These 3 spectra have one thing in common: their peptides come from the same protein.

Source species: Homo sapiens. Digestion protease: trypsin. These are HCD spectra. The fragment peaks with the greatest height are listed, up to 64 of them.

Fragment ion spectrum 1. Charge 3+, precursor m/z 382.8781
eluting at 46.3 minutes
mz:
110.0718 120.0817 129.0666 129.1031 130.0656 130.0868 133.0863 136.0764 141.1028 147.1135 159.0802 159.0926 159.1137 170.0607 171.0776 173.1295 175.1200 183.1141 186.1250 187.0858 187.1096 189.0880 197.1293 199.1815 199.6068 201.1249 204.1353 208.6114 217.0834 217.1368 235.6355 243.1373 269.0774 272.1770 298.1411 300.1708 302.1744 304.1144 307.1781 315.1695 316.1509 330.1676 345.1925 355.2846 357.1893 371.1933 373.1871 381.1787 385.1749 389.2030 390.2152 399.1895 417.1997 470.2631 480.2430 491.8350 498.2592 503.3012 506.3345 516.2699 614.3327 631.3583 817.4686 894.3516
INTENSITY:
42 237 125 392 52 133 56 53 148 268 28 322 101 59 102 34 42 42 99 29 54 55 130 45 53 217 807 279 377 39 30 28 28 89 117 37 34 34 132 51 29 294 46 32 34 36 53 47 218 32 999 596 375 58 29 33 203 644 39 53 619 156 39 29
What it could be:
1. TDLSVQIWGK, probability 99%
Peak assignments: 390.2152 y(3) | 204.1353 y(2) | 503.3012 y(4) | 614.3327 y(5)-17 | 399.1895 b(4)-18 | 129.1031 y(1)-18 | 217.0834 b(2) | 417.1997 b(4) | 159.0926 imm W | 330.1676 b(3) | 147.1135 y(1) | 201.1249 internal-LS | 498.2592 b(5)-18 | 631.3583 y(5) | 130.0868 y(1)-17 | 298.1411 internal-DLS-18 | 186.1250 y(2)-18 | 272.1770 internal-IW-28 | 189.0880 a(2) | 187.1096 y(2)-17 | 373.1871 y(3)-17 | 516.2699 b(5) | 315.1695 internal-SVQ | 183.1141 internal-LS-18 | 817.4686 y(7) | 300.1708 internal-IW | 173.1295 internal-LS-28 | 302.1744 a(3) | 389.2030 a(4) | 316.1509 internal-DLS

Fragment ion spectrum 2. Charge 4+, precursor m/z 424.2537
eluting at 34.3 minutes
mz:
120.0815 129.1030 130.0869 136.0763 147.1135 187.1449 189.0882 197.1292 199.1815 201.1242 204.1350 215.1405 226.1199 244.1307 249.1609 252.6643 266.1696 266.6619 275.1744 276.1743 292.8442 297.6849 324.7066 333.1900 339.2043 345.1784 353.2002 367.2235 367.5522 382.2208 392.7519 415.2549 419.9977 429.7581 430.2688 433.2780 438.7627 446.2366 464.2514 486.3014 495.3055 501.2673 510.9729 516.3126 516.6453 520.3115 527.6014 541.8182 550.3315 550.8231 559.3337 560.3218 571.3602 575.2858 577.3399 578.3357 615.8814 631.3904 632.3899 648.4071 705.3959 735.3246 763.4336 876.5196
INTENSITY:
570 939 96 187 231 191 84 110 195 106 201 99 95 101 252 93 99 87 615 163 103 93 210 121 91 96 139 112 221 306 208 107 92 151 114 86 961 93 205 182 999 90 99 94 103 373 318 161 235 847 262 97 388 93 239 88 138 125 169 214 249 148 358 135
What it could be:
1. FKTSLQILDKSTKGK, probability 99%
Peak assignments: 495.3055 y(9)^2+ | 438.7627 y(8)^2+ | 129.1030 y(1)-18 | 550.8231 y(10)-17^2+ | 120.0815 imm F | 520.3115 y(5) | 763.4336 y(7) | 382.2208 y(7)^2+ | 559.3337 y(10)^2+ | 705.3959 b(6) | 577.3399 b(5) | 550.3315 y(10)-18^2+ | 147.1135 y(1) | 648.4071 y(6) | 324.7066 y(6)^2+ | 464.2514 b(4) | 204.1350 y(2) | 486.3014 y(9)-18^2+ | 276.1743 b(2) | 429.7581 y(8)-18^2+ | 353.2002 b(6)^2+ | 615.8814 y(11)^2+ | 876.5196 y(8) | 430.2688 internal-KTSL | 201.1242 internal-SL | 292.8442 y(8)^3+ | 516.6453 y(14)^3+ isotope | 244.1307 internal-DK | 130.0869 y(1)-17 | 516.3126 y(14)^3+ | 419.9977 precursor-17^4+ | 433.2780 y(4) | 189.0882 internal-TS

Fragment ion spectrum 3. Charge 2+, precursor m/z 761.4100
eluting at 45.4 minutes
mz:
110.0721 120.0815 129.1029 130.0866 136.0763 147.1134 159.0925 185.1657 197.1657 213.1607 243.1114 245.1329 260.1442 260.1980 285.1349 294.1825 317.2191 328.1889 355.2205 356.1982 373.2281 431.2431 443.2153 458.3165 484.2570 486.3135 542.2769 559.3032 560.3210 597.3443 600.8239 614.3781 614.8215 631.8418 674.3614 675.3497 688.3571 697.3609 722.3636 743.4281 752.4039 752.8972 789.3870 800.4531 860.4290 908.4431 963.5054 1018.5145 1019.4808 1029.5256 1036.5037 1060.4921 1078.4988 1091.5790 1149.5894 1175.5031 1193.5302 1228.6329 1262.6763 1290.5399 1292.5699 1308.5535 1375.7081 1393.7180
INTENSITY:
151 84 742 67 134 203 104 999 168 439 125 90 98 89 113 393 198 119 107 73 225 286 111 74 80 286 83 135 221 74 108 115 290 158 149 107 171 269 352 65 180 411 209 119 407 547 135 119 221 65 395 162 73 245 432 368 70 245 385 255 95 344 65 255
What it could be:
1. KMLLQWYQHFK, probability 99%
Peak assignments: 129.1029 y(1)-18 | 908.4431 y(6) | 1149.5894 y(8) | 752.8972 precursor-17^2+ | 1036.5037 y(7) | 294.1825 y(2) | 1262.6763 y(9) | 722.3636 y(5) | 614.8215 b(9)^2+ | 486.3135 b(4) | 431.2431 y(3) | 697.3609 y(10)^2+ | 1393.7180 y(10) | 1091.5790 b(8) | 1228.6329 b(9) | 373.2281 b(3) | 1019.4808 y(7)-17 | 147.1134 y(1) | 752.4039 precursor-18^2+ | 688.3571 b(10)^2+ | 631.8418 y(9)^2+ | 110.0721 imm H | 559.3032 y(4) | 136.0763 imm Y | 800.4531 b(6) | 614.3781 b(5) | 285.1349 internal-HF | 355.2205 b(3)-18 | 159.0925 imm W | 260.1442 b(2) | 245.1329 internal-ML | 120.0815 imm F | 542.2769 y(4)-17 | 597.3443 b(5)-17 | 458.3165 a(4) | 356.1982 b(3)-17 | 130.0866 y(1)-17 | 1375.7081 b(10)

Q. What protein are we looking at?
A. Ribitol-5-phosphate xylosyltransferase 1 (RXYLT1, Q9Y2B1).

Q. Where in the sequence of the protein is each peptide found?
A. FKTSLQILDKSTKGK (81-95), TDLSVQIWGK (96-105), KMLLQWYQHFK (412-422).

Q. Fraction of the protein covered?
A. 36 of 443 residues; coverage 8%.